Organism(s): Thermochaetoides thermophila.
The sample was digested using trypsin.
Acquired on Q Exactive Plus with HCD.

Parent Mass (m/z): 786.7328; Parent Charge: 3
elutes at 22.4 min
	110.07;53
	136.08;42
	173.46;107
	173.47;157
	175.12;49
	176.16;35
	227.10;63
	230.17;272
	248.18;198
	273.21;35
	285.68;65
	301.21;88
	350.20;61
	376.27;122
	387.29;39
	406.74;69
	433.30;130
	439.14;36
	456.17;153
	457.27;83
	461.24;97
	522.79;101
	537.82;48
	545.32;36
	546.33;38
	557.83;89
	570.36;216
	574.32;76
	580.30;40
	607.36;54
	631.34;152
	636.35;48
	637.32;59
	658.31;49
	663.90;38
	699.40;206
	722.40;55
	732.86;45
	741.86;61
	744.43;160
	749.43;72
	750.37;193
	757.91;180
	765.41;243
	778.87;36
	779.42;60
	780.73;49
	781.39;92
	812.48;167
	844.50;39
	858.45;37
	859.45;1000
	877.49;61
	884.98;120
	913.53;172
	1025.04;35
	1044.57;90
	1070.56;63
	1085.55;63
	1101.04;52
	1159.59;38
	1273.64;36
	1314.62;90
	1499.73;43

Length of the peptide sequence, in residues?
Residue count: 16.

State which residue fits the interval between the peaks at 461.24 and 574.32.
The distance between the peaks is 113.08, which fits the residue mass of leucine or isoleucine (L/I), 113.08.

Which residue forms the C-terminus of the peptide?
Lysine [K].

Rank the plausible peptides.
1) (tmt)-AC(cam)LGLDPENDMTLEH(cam)K(tmt), 90%

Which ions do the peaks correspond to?
376.27: y_1 +K(tmt)
570.36: y_2 +H(cam)
285.68: y_2^2+
699.40: y_3 +E
350.20: y_3^2+
812.48: y_4 +L
406.74: y_4^2+
913.53: y_5 +T
457.27: y_5^2+
1044.57: y_6 +M
522.79: y_6^2+
1159.59: y_7 +D
580.30: y_7^2+
1273.64: y_8 +N
637.32: y_8^2+
1499.73: y_10 +PE
750.37: y_10^2+
301.21: b_1 +(tmt)-A
461.24: b_2 +C(cam)
574.32: b_3 +L
631.34: b_4 +G
744.43: b_5 +L
859.45: b_6 +D
1085.55: b_8 +PE
1314.62: b_10 +ND
273.21: a_1
546.33: a_3
780.73: p-H2O^3+
227.10: int. PE
456.17: int. DPEN
110.07: Imm-H
230.17: tag ion

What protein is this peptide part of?
inositol-3-phosphate synthase (CTHT_0052500, G0SDP4, Chaetomium thermophilum), residues 535 to 550.

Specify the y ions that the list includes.
y1, y2, y3, y4, y5, y6, y7, y8 and y10.

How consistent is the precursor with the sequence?
Theoretical m/z = 786.7326, thus error = +0.2 ppm.

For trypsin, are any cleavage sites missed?
No, none.